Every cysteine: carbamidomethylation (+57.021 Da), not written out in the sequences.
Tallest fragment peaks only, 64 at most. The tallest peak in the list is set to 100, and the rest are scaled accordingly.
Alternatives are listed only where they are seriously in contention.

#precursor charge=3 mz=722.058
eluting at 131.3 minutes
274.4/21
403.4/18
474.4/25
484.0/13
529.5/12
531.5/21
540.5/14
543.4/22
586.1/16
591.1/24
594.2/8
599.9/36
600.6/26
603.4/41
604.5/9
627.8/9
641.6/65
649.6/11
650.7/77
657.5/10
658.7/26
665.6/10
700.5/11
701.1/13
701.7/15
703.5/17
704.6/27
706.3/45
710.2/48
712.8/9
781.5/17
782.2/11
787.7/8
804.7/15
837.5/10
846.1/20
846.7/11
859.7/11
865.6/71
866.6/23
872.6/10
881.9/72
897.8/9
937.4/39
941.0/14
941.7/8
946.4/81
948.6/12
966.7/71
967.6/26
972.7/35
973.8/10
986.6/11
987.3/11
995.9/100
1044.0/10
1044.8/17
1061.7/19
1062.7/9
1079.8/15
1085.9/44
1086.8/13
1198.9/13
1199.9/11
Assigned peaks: no assignments
Peptide matches: no reliable match
Measured neutral mass: 2163.152 Da

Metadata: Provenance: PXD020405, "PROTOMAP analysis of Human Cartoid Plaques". Source species: Homo sapiens. Recorded for this sample: material: carotid atherosclerotic plaque tissue; clinical group: carotid atherosclerosis; method: SDS-PAGE in-gel tryptic digest, label-free LC-MS/MS; fraction: gel band 4. The protease here was trypsin. Fragmentation type: CID. Expect fragment mass errors of up to 0.5 m/z.